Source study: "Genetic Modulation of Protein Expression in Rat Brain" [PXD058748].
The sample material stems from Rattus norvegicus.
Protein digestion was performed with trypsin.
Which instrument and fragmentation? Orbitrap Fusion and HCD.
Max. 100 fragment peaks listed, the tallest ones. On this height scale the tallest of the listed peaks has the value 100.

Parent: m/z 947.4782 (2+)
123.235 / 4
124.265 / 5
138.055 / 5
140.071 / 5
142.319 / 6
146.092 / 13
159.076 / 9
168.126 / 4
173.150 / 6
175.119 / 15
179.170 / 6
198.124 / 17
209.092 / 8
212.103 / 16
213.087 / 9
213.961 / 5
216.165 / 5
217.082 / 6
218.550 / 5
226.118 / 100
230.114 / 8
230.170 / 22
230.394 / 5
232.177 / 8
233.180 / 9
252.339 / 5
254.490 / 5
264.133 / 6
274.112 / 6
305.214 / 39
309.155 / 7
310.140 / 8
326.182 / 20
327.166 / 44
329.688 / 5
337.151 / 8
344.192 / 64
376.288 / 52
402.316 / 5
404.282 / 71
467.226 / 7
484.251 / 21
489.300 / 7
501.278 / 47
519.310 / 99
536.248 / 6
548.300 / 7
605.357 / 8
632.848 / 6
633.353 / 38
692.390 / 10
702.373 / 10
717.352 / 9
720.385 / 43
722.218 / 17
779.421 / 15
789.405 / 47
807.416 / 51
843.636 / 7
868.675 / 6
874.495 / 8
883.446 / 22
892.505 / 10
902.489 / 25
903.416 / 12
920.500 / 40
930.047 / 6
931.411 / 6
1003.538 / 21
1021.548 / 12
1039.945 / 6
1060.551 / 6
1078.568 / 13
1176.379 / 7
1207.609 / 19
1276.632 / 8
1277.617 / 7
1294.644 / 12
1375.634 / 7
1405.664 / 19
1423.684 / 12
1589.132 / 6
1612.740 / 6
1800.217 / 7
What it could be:
  (+304.21)-VDNSSLTGESEPQAR - 99%
Modified residues: a TMTpro tag on the N-terminus | Formula: C71[13C]7H129N21[15N]2O31 | Calculated monoisotopic mass: 1892.9400 Da | Explained intensity: 60% | Bonds covered: 12 of 14 | Species: Rattus norvegicus | Neutral mass: 1892.942 Da | Residues whose order the peaks leave open: P12-A14
Marked peaks: int TG at 159.076; y1 at 175.119; int PQ-CO at 198.124; int ES at 217.082; int PQ at 226.118; intact tag at 305.214; a1 at 376.288; b1 at 404.282; b2 at 519.310; a3 at 605.357; b3 at 633.353; a4 at 692.390; b4-H2O at 702.373; b4 at 720.385; a5 at 779.421; b5-H2O at 789.405; b5 at 807.416; a6 at 892.505; b6-H2O at 902.489; b6 at 920.500; b7-H2O at 1003.538; b7 at 1021.548; b8-H2O at 1060.551; b8 at 1078.568; b9 at 1207.609; b10-H2O at 1276.632; b10-NH3 at 1277.617; b10 at 1294.644; y13 at 1375.634; b11-H2O at 1405.664; b11 at 1423.684